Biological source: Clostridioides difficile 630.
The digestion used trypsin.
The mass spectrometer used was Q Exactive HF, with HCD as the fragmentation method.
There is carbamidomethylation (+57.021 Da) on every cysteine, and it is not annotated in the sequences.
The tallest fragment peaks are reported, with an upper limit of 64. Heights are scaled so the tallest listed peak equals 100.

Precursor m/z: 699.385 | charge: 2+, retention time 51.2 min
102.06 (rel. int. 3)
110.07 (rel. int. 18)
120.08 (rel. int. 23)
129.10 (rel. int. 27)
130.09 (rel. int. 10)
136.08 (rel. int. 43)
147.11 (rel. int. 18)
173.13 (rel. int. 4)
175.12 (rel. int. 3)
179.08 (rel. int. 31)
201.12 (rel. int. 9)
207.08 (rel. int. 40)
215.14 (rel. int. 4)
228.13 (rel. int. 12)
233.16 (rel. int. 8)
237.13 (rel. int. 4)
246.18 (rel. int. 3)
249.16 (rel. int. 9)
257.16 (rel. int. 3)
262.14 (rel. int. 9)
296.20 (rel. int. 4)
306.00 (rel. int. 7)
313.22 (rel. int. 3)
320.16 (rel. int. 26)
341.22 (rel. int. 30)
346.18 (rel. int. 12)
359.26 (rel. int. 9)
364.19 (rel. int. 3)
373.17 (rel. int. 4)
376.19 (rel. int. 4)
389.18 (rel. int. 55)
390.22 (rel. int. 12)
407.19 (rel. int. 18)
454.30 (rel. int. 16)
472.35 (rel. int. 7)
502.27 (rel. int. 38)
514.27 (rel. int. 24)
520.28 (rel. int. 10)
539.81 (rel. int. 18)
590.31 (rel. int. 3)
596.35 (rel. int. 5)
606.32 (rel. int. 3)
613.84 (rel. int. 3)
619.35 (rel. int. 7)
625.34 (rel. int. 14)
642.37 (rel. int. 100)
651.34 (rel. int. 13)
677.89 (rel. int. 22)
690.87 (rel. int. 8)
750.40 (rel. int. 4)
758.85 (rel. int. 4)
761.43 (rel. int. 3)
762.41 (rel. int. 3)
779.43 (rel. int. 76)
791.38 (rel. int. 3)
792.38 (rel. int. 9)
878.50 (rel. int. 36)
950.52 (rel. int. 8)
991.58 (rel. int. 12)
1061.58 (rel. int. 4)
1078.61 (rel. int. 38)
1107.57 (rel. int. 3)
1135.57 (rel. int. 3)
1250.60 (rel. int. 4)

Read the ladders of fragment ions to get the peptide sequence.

Neutral precursor mass: 1396.755 Da, from m/z 699.385 at charge 2+.

With water plus a proton (19.018) as the starting point, the y ladder from the C-terminus reads:
y1 147.11: +128.09 = K
y 642.37: +495.26 = an unassigned stretch
y 779.43: +137.06 = H
y 878.50: +99.07 = V
y 991.58: +113.08 = L/I
y 1078.61: +87.03 = S
Difference between MH+ and the last y ion: 319.15 = a gap that fits R + Y (order open)

The b ladder begins at 1.007 (a proton) and is read from the N-terminus:
b1 207.08: +206.07 = Y with the terminal +43.01
b2 320.16: +113.08 = L/I
b3 407.19: +87.03 = S
b4 520.28: +113.09 = L/I
b5 619.35: +99.07 = V

Combined: [Carbamyl]-YLSLVH[495.26 Da]K. These steps give only the mass of each gap. L is written for L/I.

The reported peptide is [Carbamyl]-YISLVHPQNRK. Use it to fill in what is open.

495.26 Da is PQNR, whose residues add up to 495.255.
Peptide mass: 1396.758 Da (calculated).

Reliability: 90%
Explained peaks:
147.11 → y1
642.37 → y5
779.43 → y6
390.22 → y6++
878.50 → y7
991.58 → y8
1078.61 → y9
539.81 → y9++
596.35 → y10++
207.08 → b1
320.16 → b2
407.19 → b3
520.28 → b4
619.35 → b5
129.10 → y1-H2O
130.09 → y1-NH3
625.34 → y5-NH3
762.41 → y6-NH3
389.18 → b3-H2O
502.27 → b4-H2O
179.08 → a1
690.87 → parent-NH3++
173.13 → IS-CO internal
201.12 → IS internal
110.07 → immonium H
136.08 → immonium Y